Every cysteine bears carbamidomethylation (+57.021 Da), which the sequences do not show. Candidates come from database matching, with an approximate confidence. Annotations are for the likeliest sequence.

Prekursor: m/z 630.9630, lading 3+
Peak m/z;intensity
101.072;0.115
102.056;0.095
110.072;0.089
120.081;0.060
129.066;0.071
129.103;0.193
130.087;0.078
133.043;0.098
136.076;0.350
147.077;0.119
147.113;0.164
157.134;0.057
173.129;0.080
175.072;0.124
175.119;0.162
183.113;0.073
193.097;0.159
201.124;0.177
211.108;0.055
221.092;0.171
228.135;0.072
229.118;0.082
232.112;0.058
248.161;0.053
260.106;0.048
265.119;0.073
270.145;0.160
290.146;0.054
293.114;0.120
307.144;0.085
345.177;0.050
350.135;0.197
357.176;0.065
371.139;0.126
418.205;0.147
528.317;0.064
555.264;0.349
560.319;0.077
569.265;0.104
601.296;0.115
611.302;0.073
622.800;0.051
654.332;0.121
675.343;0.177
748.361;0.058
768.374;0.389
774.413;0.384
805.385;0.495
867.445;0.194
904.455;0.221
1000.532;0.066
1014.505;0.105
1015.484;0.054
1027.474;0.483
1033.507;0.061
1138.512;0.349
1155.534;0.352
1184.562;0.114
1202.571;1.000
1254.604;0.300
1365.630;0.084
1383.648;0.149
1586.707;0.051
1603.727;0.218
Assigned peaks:
  101.072 immonium Q
  102.056 immonium E
  110.072 immonium H
  133.043 immonium C(cam)
  136.076 immonium Y
  147.077 a2
  173.129 int(SL-CO)
  175.072 b2
  175.119 y1
  183.113 int(SL-H2O)
  193.097 int(GY-CO)
  201.124 int(SL)
  211.108 int(EV-H2O)
  221.092 int(GY)
  228.135 int(VQ)
  229.118 int(EV)
  232.112 int(CV-CO)
  260.106 int(CV)
  265.119 int(YE-CO)
  270.145 b3-H2O
  290.146 y2
  293.114 int(YE)
  345.177 b4
  350.135 int(GYE)
  357.176 int(EVQ)
  418.205 y3
  555.264 y4
  569.265 y9-H2O²⁺
  654.332 y5
  768.374 y6
  867.445 y7
  1027.474 y8
  1138.512 y9-NH3
  1155.534 y9
  1254.604 y10
  1365.630 y11-H2O
  1383.648 y11
  1586.707 y13-NH3
  1603.727 y13
Best match: SSLGYEVQCVNVHQDR
Probability correct: 99%
Other possibilities: none in contention
Mods: only the fixed ones
Calculated monoisotopic mass: 1889.8690 Da
Precursor error: -1.0 ppm
Cleavages seen: 14 of 15
Organism: Trypanosoma brucei
Measured neutral mass: 1889.867 Da
Stretches of unproven order: none

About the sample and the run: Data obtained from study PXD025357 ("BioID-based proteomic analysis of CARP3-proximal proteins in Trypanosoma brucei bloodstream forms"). Derived from Trypanosoma brucei. Sample details: material: cells; time: bloodstream form. Enzymatic digestion was performed using trypsin. MS/MS acquired on Q Exactive. Fragment m/z values are singly charged equivalents where a charge could be assigned, and as recorded otherwise.